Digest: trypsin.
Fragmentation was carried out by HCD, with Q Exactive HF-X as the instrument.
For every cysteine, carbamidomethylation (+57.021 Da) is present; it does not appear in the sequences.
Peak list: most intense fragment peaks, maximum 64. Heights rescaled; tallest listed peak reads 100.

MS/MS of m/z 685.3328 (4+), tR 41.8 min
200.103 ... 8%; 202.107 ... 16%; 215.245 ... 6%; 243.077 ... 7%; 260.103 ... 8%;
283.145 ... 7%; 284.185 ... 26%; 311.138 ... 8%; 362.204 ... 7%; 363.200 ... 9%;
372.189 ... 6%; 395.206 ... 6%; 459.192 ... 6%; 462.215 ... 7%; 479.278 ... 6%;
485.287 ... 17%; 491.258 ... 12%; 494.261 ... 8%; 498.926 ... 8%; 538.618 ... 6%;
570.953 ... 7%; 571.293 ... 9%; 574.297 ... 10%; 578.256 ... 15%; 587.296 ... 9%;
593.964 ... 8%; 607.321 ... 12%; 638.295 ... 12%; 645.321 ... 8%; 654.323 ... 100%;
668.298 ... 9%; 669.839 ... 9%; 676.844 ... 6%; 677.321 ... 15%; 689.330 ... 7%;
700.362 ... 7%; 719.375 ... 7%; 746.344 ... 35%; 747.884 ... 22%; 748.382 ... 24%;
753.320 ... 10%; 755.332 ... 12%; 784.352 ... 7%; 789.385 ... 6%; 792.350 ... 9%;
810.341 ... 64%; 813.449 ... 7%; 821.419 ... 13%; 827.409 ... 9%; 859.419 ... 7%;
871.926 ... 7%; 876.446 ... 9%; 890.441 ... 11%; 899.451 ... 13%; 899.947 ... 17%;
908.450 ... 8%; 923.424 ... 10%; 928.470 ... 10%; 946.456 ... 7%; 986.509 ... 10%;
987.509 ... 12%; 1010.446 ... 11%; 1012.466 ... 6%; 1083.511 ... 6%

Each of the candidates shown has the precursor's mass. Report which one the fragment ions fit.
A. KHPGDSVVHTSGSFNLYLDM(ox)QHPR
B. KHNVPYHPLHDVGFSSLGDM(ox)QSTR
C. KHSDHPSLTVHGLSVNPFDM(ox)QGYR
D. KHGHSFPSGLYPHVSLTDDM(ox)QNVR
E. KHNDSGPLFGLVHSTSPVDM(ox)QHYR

B, namely KHNVPYHPLHDVGFSSLGDM(ox)QSTR.

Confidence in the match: almost certain, 99%
Peaks accounted for: 311.138 [y5-NH3++], 363.200 [y3], 462.215 [y8++], 479.278 [b4], 491.258 [y4], 498.926 [b13+++], 574.297 [y5-CH4SO], 638.295 [y5], 669.839 [b11++], 719.375 [b12++], 746.344 [y7-CH4SO], 747.884 [b13++], 748.382 [b13++ iso1], 753.320 [y6], 810.341 [y7], 821.419 [b14++], 859.419 [b7-NH3], 876.446 [b7], 899.451 [b16-H2O++], 899.947 [b16-H2O++ iso1], 908.450 [b16++], 923.424 [y8], 946.456 [y9-CH4SO]